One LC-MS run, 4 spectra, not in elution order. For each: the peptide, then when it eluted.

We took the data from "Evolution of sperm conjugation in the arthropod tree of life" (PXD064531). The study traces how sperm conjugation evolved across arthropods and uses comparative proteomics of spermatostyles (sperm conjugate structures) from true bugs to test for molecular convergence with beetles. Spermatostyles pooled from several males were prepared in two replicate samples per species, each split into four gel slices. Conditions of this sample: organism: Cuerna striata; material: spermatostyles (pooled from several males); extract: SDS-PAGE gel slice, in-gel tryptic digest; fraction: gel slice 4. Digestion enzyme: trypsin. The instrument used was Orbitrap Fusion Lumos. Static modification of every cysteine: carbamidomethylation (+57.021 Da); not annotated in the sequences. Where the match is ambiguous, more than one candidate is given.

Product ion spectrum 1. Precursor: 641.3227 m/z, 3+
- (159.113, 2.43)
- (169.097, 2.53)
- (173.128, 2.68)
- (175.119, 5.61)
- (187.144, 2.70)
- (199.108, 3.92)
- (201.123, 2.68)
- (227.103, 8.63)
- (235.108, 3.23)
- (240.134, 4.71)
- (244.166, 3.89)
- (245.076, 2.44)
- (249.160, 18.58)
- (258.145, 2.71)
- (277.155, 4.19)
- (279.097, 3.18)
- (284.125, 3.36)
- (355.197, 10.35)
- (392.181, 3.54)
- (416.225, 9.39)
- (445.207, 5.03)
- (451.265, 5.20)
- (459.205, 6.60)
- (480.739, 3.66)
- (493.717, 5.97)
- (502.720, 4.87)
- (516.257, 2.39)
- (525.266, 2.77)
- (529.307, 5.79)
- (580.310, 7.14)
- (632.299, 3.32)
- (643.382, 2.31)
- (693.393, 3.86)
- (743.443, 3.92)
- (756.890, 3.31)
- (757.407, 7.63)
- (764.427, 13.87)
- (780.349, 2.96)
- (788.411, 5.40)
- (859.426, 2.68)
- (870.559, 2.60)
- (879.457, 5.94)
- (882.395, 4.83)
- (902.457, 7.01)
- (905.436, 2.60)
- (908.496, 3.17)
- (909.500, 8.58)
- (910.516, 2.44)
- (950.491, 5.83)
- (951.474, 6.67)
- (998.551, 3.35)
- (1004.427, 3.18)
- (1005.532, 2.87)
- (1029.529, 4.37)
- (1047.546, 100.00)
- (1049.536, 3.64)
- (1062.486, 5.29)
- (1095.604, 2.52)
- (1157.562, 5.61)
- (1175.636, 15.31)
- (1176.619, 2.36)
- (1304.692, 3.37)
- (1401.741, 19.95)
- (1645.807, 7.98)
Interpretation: LYDEPEKPADALEYIR
Match confidence: confident
Assignments:
- (159.113, 2.43) "?"
- (169.097, 2.53) "int PA"
- (173.128, 2.68) "?"
- (175.119, 5.61) "y1"
- (187.144, 2.70) "?"
- (199.108, 3.92) "int EP-CO"
- (201.123, 2.68) "?"
- (227.103, 8.63) "int EP"
- (235.108, 3.23) "?"
- (240.134, 4.71) "int EK-H2O"
- (244.166, 3.89) "?"
- (245.076, 2.44) "int DE"
- (249.160, 18.58) "a2"
- (258.145, 2.71) "int EK"
- (277.155, 4.19) "b2"
- (279.097, 3.18) "int YD"
- (284.125, 3.36) "int PAD"
- (355.197, 10.35) "int PEK"
- (392.181, 3.54) "b3"
- (416.225, 9.39) "?"
- (445.207, 5.03) "?"
- (451.265, 5.20) "y3"
- (459.205, 6.60) "?"
- (480.739, 3.66) "?"
- (493.717, 5.97) "?"
- (502.720, 4.87) "?"
- (516.257, 2.39) "?"
- (525.266, 2.77) "?"
- (529.307, 5.79) "?"
- (580.310, 7.14) "y4"
- (632.299, 3.32) "?"
- (643.382, 2.31) "?"
- (693.393, 3.86) "y5"
- (743.443, 3.92) "?"
- (756.890, 3.31) "y13-H2O^2+"
- (757.407, 7.63) "?"
- (764.427, 13.87) "y6"
- (780.349, 2.96) "?"
- (788.411, 5.40) "?"
- (859.426, 2.68) "?"
- (870.559, 2.60) "?"
- (879.457, 5.94) "y7"
- (882.395, 4.83) "?"
- (902.457, 7.01) "?"
- (905.436, 2.60) "?"
- (908.496, 3.17) "?"
- (909.500, 8.58) "?"
- (910.516, 2.44) "?"
- (950.491, 5.83) "y8"
- (951.474, 6.67) "?"
- (998.551, 3.35) "?"
- (1004.427, 3.18) "?"
- (1005.532, 2.87) "?"
- (1029.529, 4.37) "y9-H2O"
- (1047.546, 100.00) "y9"
- (1049.536, 3.64) "?"
- (1062.486, 5.29) "?"
- (1095.604, 2.52) "?"
- (1157.562, 5.61) "?"
- (1175.636, 15.31) "y10"
- (1176.619, 2.36) "?"
- (1304.692, 3.37) "y11"
- (1401.741, 19.95) "y12"
- (1645.807, 7.98) "y14"
Recorded at 77.6 min

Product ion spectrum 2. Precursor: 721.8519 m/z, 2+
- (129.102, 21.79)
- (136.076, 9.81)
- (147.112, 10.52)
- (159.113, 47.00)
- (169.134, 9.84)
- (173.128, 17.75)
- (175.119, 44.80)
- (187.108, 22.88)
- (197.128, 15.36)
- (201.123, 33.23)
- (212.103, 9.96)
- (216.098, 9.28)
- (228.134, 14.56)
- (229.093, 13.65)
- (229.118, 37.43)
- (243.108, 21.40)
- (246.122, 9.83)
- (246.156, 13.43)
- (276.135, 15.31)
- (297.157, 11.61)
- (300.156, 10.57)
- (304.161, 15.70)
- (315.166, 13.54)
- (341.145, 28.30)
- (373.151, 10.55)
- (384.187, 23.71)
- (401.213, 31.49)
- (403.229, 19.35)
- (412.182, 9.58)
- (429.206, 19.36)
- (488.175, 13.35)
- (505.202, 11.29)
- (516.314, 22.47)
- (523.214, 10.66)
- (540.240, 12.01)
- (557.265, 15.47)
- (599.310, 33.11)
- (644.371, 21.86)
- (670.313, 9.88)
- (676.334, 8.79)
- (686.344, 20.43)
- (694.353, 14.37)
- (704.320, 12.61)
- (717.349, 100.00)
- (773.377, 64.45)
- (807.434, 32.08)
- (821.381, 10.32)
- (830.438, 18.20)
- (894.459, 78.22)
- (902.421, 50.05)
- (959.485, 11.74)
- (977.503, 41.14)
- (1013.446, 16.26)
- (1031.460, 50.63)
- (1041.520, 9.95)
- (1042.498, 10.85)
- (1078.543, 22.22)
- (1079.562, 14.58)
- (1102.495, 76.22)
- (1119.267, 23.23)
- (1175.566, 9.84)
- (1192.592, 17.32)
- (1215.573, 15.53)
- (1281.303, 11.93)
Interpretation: SVNTM(+15.99)SYQIVER
Match confidence: confident
Assignments:
- (129.102, 21.79) "?"
- (136.076, 9.81) "imm. Y"
- (147.112, 10.52) "?"
- (159.113, 47.00) "a2"
- (169.134, 9.84) "?"
- (173.128, 17.75) "?"
- (175.119, 44.80) "y1"
- (187.108, 22.88) "b2"
- (197.128, 15.36) "?"
- (201.123, 33.23) "?"
- (212.103, 9.96) "?"
- (216.098, 9.28) "?"
- (228.134, 14.56) "?"
- (229.093, 13.65) "?"
- (229.118, 37.43) "?"
- (243.108, 21.40) "?"
- (246.122, 9.83) "?"
- (246.156, 13.43) "?"
- (276.135, 15.31) "?"
- (297.157, 11.61) "int VNT-H2O"
- (300.156, 10.57) "?"
- (304.161, 15.70) "y2"
- (315.166, 13.54) "int VNT"
- (341.145, 28.30) "?"
- (373.151, 10.55) "?"
- (384.187, 23.71) "b4-H2O"
- (401.213, 31.49) "?"
- (403.229, 19.35) "y3"
- (412.182, 9.58) "?"
- (429.206, 19.36) "?"
- (488.175, 13.35) "?"
- (505.202, 11.29) "?"
- (516.314, 22.47) "y4"
- (523.214, 10.66) "?"
- (540.240, 12.01) "?"
- (557.265, 15.47) "?"
- (599.310, 33.11) "?"
- (644.371, 21.86) "y5"
- (670.313, 9.88) "?"
- (676.334, 8.79) "?"
- (686.344, 20.43) "?"
- (694.353, 14.37) "?"
- (704.320, 12.61) "?"
- (717.349, 100.00) "?"
- (773.377, 64.45) "?"
- (807.434, 32.08) "y6"
- (821.381, 10.32) "?"
- (830.438, 18.20) "?"
- (894.459, 78.22) "y7"
- (902.421, 50.05) "?"
- (959.485, 11.74) "?"
- (977.503, 41.14) "y8-CH4SO"
- (1013.446, 16.26) "?"
- (1031.460, 50.63) "?"
- (1041.520, 9.95) "?"
- (1042.498, 10.85) "?"
- (1078.543, 22.22) "?"
- (1079.562, 14.58) "?"
- (1102.495, 76.22) "?"
- (1119.267, 23.23) "?"
- (1175.566, 9.84) "?"
- (1192.592, 17.32) "y10-CH4SO"
- (1215.573, 15.53) "?"
- (1281.303, 11.93) "?"
Recorded at 54.6 min

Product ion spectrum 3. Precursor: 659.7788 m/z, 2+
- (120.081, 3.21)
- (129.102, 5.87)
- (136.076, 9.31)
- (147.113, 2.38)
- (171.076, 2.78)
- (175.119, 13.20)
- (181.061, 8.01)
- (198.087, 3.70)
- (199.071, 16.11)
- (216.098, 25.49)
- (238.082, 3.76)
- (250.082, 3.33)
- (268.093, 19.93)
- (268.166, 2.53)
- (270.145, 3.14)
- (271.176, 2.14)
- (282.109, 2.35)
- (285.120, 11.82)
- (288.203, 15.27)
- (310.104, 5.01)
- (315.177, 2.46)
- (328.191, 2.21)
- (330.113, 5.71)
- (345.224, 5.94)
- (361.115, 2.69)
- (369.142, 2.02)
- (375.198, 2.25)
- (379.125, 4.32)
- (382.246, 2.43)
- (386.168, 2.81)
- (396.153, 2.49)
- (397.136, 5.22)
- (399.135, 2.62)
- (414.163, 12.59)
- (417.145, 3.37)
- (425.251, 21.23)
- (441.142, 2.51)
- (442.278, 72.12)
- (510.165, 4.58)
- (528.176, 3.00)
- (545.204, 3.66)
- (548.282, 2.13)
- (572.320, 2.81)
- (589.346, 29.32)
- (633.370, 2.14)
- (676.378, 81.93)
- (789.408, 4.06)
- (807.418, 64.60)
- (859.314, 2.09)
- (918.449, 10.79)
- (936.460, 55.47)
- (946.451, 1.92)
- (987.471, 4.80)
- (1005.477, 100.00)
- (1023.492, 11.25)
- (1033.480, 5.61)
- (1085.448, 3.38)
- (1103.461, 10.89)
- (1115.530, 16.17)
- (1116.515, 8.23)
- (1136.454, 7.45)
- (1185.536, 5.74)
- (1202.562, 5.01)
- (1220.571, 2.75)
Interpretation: SQS(+79.97)EMSFPGLR
Match confidence: confident
Assignments:
- (120.081, 3.21) "imm. F"
- (129.102, 5.87) "?"
- (136.076, 9.31) "?"
- (147.113, 2.38) "?"
- (171.076, 2.78) "?"
- (175.119, 13.20) "y1"
- (181.061, 8.01) "?"
- (198.087, 3.70) "b2-H2O"
- (199.071, 16.11) "b2-NH3"
- (216.098, 25.49) "b2"
- (238.082, 3.76) "?"
- (250.082, 3.33) "?"
- (268.093, 19.93) "?"
- (268.166, 2.53) "int PGL"
- (270.145, 3.14) "?"
- (271.176, 2.14) "y2-NH3"
- (282.109, 2.35) "?"
- (285.120, 11.82) "b3-H3PO4"
- (288.203, 15.27) "y2"
- (310.104, 5.01) "?"
- (315.177, 2.46) "?"
- (328.191, 2.21) "?"
- (330.113, 5.71) "?"
- (345.224, 5.94) "y3"
- (361.115, 2.69) "?"
- (369.142, 2.02) "?"
- (375.198, 2.25) "?"
- (379.125, 4.32) "?"
- (382.246, 2.43) "?"
- (386.168, 2.81) "?"
- (396.153, 2.49) "?"
- (397.136, 5.22) "?"
- (399.135, 2.62) "?"
- (414.163, 12.59) "b4-H3PO4"
- (417.145, 3.37) "?"
- (425.251, 21.23) "y4-NH3"
- (441.142, 2.51) "?"
- (442.278, 72.12) "y4"
- (510.165, 4.58) "?"
- (528.176, 3.00) "?"
- (545.204, 3.66) "b5-H3PO4"
- (548.282, 2.13) "?"
- (572.320, 2.81) "y5-NH3"
- (589.346, 29.32) "y5"
- (633.370, 2.14) "?"
- (676.378, 81.93) "y6"
- (789.408, 4.06) "y7-H2O"
- (807.418, 64.60) "y7"
- (859.314, 2.09) "?"
- (918.449, 10.79) "y8-H2O"
- (936.460, 55.47) "y8"
- (946.451, 1.92) "?"
- (987.471, 4.80) "?"
- (1005.477, 100.00) "y9-H3PO4"
- (1023.492, 11.25) "?"
- (1033.480, 5.61) "?"
- (1085.448, 3.38) "y9-H2O"
- (1103.461, 10.89) "y9"
- (1115.530, 16.17) "?"
- (1116.515, 8.23) "?"
- (1136.454, 7.45) "?"
- (1185.536, 5.74) "?"
- (1202.562, 5.01) "?"
- (1220.571, 2.75) "?"
Recorded at 82.4 min

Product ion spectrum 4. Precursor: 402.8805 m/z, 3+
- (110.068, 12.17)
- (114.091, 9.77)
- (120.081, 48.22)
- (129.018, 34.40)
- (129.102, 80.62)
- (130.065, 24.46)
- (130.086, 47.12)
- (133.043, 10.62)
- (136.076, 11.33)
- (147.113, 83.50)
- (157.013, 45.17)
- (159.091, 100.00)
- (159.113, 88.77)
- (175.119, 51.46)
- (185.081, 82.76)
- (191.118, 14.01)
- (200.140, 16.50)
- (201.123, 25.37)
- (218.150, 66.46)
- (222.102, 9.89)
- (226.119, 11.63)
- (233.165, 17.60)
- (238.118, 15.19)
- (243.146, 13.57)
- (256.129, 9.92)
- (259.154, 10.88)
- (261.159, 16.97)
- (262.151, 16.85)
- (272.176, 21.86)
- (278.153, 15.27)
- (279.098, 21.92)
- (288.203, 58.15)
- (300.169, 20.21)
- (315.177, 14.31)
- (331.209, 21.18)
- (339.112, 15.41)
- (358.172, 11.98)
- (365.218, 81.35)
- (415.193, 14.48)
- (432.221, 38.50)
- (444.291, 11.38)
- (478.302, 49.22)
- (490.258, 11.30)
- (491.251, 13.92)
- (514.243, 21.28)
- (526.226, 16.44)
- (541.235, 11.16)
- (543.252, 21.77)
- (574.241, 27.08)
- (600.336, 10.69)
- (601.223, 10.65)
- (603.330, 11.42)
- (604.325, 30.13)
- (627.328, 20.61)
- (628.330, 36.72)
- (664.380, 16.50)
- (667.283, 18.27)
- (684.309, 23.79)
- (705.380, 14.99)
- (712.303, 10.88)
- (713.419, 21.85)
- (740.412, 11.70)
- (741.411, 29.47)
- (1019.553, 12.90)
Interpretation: KNN(+0.98)GQWLFAK
Match confidence: confident
Assignments:
- (110.068, 12.17) "?"
- (114.091, 9.77) "?"
- (120.081, 48.22) "imm. F"
- (129.018, 34.40) "?"
- (129.102, 80.62) "y1-H2O"
- (130.065, 24.46) "?"
- (130.086, 47.12) "y1-NH3"
- (133.043, 10.62) "?"
- (136.076, 11.33) "?"
- (147.113, 83.50) "y1"
- (157.013, 45.17) "?"
- (159.091, 100.00) "imm. W"
- (159.113, 88.77) "?"
- (175.119, 51.46) "?"
- (185.081, 82.76) "?"
- (191.118, 14.01) "?"
- (200.140, 16.50) "y2-H2O"
- (201.123, 25.37) "y2-NH3"
- (218.150, 66.46) "y2"
- (222.102, 9.89) "?"
- (226.119, 11.63) "b2-NH3"
- (233.165, 17.60) "?"
- (238.118, 15.19) "?"
- (243.146, 13.57) "b2"
- (256.129, 9.92) "?"
- (259.154, 10.88) "?"
- (261.159, 16.97) "?"
- (262.151, 16.85) "?"
- (272.176, 21.86) "?"
- (278.153, 15.27) "?"
- (279.098, 21.92) "?"
- (288.203, 58.15) "?"
- (300.169, 20.21) "?"
- (315.177, 14.31) "?"
- (331.209, 21.18) "?"
- (339.112, 15.41) "?"
- (358.172, 11.98) "b3"
- (365.218, 81.35) "y3"
- (415.193, 14.48) "b4"
- (432.221, 38.50) "?"
- (444.291, 11.38) "?"
- (478.302, 49.22) "y4"
- (490.258, 11.30) "?"
- (491.251, 13.92) "?"
- (514.243, 21.28) "?"
- (526.226, 16.44) "b5-NH3"
- (541.235, 11.16) "?"
- (543.252, 21.77) "b5"
- (574.241, 27.08) "?"
- (600.336, 10.69) "?"
- (601.223, 10.65) "?"
- (603.330, 11.42) "?"
- (604.325, 30.13) "?"
- (627.328, 20.61) "?"
- (628.330, 36.72) "?"
- (664.380, 16.50) "y5"
- (667.283, 18.27) "?"
- (684.309, 23.79) "?"
- (705.380, 14.99) "?"
- (712.303, 10.88) "b6-NH3"
- (713.419, 21.85) "?"
- (740.412, 11.70) "?"
- (741.411, 29.47) "?"
- (1019.553, 12.90) "?"
Recorded at 62.1 min